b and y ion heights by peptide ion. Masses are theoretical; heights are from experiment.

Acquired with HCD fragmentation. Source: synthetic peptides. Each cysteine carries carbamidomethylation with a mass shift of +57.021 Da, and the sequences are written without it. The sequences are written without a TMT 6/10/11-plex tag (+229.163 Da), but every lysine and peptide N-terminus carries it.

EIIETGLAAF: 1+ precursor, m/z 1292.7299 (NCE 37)
166.09:1 [y1]
359.21:100 [b1]
472.30:100 [b2]
585.38:56 [b3]
714.42:59 [b4]
815.47:25 [b5]
872.49:50 [b6]
985.58:20 [b7]
1056.61:10 [b8]
1127.65:2 [b9]

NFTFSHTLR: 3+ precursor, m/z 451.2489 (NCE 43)
175.12:45 [y1]
263.66:8 [y4^2]
288.20:14 [y2]
307.17:2 [y5^2]
344.21:100 [b1]
389.25:36 [y3]
491.28:60 [b2]
526.31:16 [y4]
592.33:32 [b3]
613.34:18 [y5]
739.40:5 [b4]
760.41:6 [y6]
826.43:2 [b5]
861.46:1 [y7]

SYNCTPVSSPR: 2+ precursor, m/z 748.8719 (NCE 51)
175.12:70 [y1]
272.17:54 [y2]
317.20:100 [b1]
359.20:13 [y3]
446.24:13 [y4]
480.27:83 [b2]
545.30:4 [y5]
594.31:94 [b3]
642.36:20 [y6]
743.40:1 [y7]
754.34:37 [b4]
855.39:14 [b5]
903.44:1 [y8]

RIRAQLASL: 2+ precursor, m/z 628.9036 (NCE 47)
132.10:72 [y1]
219.13:100 [y2]
363.75:67 [b4^2]
386.27:50 [b1]
427.78:44 [b5^2]
484.32:33 [b6^2]
499.36:31 [b2]
519.84:22 [b7^2]
563.36:14 [b8^2]
726.49:25 [b4]
758.45:25 [y7]
854.55:8 [b5]
871.54:17 [y8]

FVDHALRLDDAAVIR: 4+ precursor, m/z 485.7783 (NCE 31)
175.12:18 [y1]
194.14:2 [y3^2]
288.20:19 [y2]
356.88:4 [b7^3]
364.70:41 [b4^2]
377.24:10 [b1]
387.27:26 [y3]
400.22:9 [b5^2]
432.91:16 [b9^3]
450.59:30 [y12^3]
456.76:2 [b6^2]
458.31:23 [y4]
471.26:34 [b10^3]
476.31:11 [b2]
488.94:6 [y13^3]
494.93:11 [b11^3]
514.80:4 [y9^2]
518.61:3 [b12^3]
529.35:22 [y5]
571.34:52 [y10^2]
589.33:1 [b14^3]
591.33:83 [b3]
606.86:100 [y11^2]
644.37:12 [y6]
648.87:3 [b9^2]
675.39:10 [y12^2]
706.38:20 [b10^2]
728.39:2 [b4]
732.90:6 [y13^2]
741.90:13 [b11^2]
759.40:2 [y7]
777.42:11 [b12^2]
782.43:2 [y14^2]
826.95:3 [b13^2]
872.48:3 [y8]

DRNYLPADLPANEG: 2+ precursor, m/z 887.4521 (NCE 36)
205.08:1 [y2]
319.12:5 [y3]
345.20:3 [b1]
390.16:1 [y4]
487.21:17 [y5]
501.30:2 [b2]
530.29:5 [b7^2]
587.81:100 [b8^2]
600.30:3 [y6]
615.34:2 [b3]
644.35:17 [b9^2]
692.87:10 [b10^2]
728.39:6 [b11^2]
778.40:4 [b4]
785.41:4 [b12^2]
849.94:1 [b13^2]
883.42:1 [y9]
891.49:11 [b5]
1059.58:3 [b7]
1174.61:46 [b8]
1287.69:8 [b9]

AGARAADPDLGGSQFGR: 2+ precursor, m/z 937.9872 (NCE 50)
175.12:100 [y1]
232.14:25 [y2]
301.21:81 [b1]
358.23:96 [b2]
379.21:25 [y3]
429.27:67 [b3]
527.78:28 [b9^2]
585.37:35 [b4]
656.40:10 [b5]
727.44:25 [b6]
821.43:75 [y8]
822.42:17 [b15^2]
842.47:85 [b7]
1033.51:43 [y10]
1054.55:10 [b9]

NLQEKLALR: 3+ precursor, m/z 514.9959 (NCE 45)
175.12:100 [y1]
288.20:9 [y2]
344.21:61 [b1]
359.24:12 [y3]
415.29:7 [y5^2]
457.30:36 [b2]
472.32:10 [y4]
479.82:3 [y6^2]
536.33:59 [b5^2]
543.85:5 [y7^2]
585.36:28 [b3]
592.87:24 [b6^2]
600.39:11 [y8^2]
628.39:12 [b7^2]
714.40:28 [b4]
829.58:3 [y5]
958.62:3 [y6]
1071.66:2 [b5]
1086.68:3 [y7]
1184.74:2 [b6]

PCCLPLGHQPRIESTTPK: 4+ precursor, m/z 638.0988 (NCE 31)
237.17:24 [y2^2]
287.69:2 [y3^2]
376.28:11 [y1]
473.33:77 [y2]
487.25:14 [b2]
508.29:11 [y11^3]
515.94:2 [b11^3]
527.30:4 [y12^3]
553.63:1 [b12^3]
564.99:1 [y13^3]
574.38:7 [y3]
582.80:8 [b8^2]
596.65:6 [b13^3]
597.34:24 [y14^3]
625.66:4 [b14^3]
629.37:53 [y9^2]
646.83:14 [b9^2]
647.28:58 [b3]
659.34:9 [b15^3]
675.42:2 [y4]
693.02:12 [b16^3]
693.40:30 [y10^2]
760.37:59 [b4]
761.93:27 [y11^2]
762.46:21 [y5]
790.44:79 [y12^2]
846.98:33 [y13^2]
891.50:1 [y6]
894.47:3 [b13^2]
895.51:100 [y14^2]
937.98:3 [b14^2]
952.05:2 [y15^2]
970.51:9 [b6]
988.51:9 [b15^2]
1004.58:1 [y7]
1027.53:17 [b7]
1039.03:8 [b16^2]
1112.08:1 [y17^2]
1164.59:1 [b8]
1257.74:1 [y9]

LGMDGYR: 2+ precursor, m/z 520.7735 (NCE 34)
175.12:25 [y1]
338.18:2 [y2]
343.25:11 [b1]
395.20:100 [y3]
400.28:10 [b2]
510.23:12 [y4]
531.32:14 [b3]
646.34:50 [b4]
698.29:9 [y6]
703.36:16 [b5]
866.43:6 [b6]

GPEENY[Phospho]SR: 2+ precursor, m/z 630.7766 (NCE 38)
175.12:100 [y1]
287.19:59 [b1]
505.18:9 [y3]
513.29:45 [b3]
619.22:31 [y4]
642.33:55 [b4]
748.27:16 [y5]
756.37:56 [b5]
974.36:42 [y7]
999.40:27 [b6]

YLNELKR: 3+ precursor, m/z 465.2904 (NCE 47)
175.12:91 [y1]
266.69:2 [y2^2]
323.23:11 [y3^2]
387.76:3 [y4^2]
393.23:100 [b1]
444.78:3 [y5^2]
501.32:7 [y6^2]
506.32:40 [b2]
532.38:2 [y2]
620.36:38 [b3]
645.46:2 [y3]
749.40:19 [b4]
774.50:2 [y4]
862.49:3 [b5]
888.55:2 [y5]
1001.63:2 [y6]

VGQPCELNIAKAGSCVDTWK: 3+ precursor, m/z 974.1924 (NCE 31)
329.24:50 [b1]
376.28:50 [y1]
514.32:100 [b3]
663.40:100 [y3]
834.98:50 [b11^2]
870.50:50 [b12^2]
942.52:100 [b14^2]
1129.59:100 [b17^2]
1204.13:100 [y17^2]